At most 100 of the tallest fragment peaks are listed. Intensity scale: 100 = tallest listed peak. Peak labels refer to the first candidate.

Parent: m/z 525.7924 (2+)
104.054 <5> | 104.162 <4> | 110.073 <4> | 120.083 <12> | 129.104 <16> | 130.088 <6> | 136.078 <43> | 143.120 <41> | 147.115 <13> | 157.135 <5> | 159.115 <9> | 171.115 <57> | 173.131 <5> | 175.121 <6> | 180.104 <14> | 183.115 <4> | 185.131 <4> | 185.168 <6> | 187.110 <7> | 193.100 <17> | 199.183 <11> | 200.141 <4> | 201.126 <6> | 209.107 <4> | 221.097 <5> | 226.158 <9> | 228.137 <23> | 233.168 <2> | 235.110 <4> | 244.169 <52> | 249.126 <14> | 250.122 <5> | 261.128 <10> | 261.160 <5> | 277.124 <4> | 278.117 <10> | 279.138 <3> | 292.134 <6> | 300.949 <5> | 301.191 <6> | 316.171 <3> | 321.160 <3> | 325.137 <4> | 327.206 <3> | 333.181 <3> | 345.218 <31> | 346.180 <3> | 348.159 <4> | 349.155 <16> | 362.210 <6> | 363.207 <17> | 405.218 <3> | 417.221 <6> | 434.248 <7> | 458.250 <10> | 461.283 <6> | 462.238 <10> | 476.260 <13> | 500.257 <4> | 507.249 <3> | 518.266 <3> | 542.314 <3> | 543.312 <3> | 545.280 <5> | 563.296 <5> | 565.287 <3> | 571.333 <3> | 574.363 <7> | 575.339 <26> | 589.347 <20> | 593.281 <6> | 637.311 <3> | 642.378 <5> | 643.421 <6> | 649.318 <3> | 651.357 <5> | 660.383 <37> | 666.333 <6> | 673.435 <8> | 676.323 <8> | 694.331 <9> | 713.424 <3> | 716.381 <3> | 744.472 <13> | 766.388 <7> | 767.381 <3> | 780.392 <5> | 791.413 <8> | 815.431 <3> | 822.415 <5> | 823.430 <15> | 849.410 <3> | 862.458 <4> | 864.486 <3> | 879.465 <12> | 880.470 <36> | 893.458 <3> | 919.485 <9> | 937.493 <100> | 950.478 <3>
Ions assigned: [(147.115, "y1 +K"), (244.169, "y2 +P"), (345.218, "y3 +T"), (476.260, "y4 +M"), (589.347, "y5 +L"), (660.383, "y6 +A"), (880.470, "y8 +GY"), (937.493, "y9 +G"), (171.115, "b2 +IG"), (228.137, "b3 +G"), (462.238, "b5 +YA"), (129.104, "y1-18"), (130.088, "y1-17"), (226.158, "y2-18"), (327.206, "y3-18"), (458.250, "y4-18"), (571.333, "y5-18"), (642.378, "y6-18"), (862.458, "y8-18"), (919.485, "y9-18"), (143.120, "a2"), (200.141, "a3"), (434.248, "a5"), (157.135, "int AL-28"), (185.131, "int AL"), (193.100, "int GY-28"), (221.097, "int GY"), (235.110, "int YA"), (278.117, "int GGY"), (292.134, "int GYA"), (316.171, "int ALM"), (349.155, "int GGYA"), (405.218, "int GYAL"), (417.221, "int ALMT"), (104.054, "imm(M)"), (136.078, "imm(Y)")]
Assignment: IGGYALMTPK (99%)
Theoretical neutral mass: 1049.5580 Da
Precursor mass error: +11.7 ppm
Intensity explained: 62%
Observed mass: 1049.570 Da
Stretches of unproven order: none

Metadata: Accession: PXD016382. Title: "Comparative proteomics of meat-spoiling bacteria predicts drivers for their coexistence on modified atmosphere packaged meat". Conditions of this sample: material: bacterial cells; medium: meat simulation medium; time: exponential growth phase. Digested with trypsin. Note that the data were acquired on Q Exactive HF-X with HCD fragmentation.